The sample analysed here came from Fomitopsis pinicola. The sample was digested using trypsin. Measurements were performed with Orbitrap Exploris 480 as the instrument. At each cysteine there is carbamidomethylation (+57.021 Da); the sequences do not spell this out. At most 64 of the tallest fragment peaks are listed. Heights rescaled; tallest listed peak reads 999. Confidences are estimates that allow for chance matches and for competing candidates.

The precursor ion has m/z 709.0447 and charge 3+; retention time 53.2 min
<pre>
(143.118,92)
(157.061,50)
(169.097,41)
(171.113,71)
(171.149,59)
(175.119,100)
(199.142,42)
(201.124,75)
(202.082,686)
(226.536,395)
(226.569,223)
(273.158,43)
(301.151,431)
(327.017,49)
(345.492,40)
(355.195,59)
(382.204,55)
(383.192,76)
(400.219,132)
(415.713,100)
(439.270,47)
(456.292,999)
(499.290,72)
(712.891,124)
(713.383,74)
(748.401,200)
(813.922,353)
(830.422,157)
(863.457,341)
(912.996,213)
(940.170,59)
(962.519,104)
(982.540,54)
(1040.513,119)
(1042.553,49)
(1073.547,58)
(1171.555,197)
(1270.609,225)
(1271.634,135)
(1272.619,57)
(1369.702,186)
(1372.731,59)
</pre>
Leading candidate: SNVVVMAATNRPNSIDPALR
Confidence: 90%
Mods: none
Bond coverage: 9 of 19
Neutral mass: 2124.112 Da
Order not fixed by the main ion series: S1-N2, A8-R11, P12-D16, P17-L19
Identified fragments:
m/z 175.119: y1
m/z 456.292: y4
m/z 982.540: y9
m/z 712.891: y13(2+)
m/z 748.401: y14(2+)
m/z 813.922: y15(2+)
m/z 863.457: y16(2+)
m/z 912.996: y17(2+)
m/z 962.519: y18(2+)
m/z 202.082: b2
m/z 301.151: b3
m/z 400.219: b4
m/z 499.290: b5
m/z 439.270: y4-NH3
m/z 382.204: b4-H2O
m/z 383.192: b4-NH3
m/z 273.158: a3
m/z 169.097: PA internal
m/z 171.149: VV-CO internal
m/z 199.142: VV internal
m/z 201.124: SI internal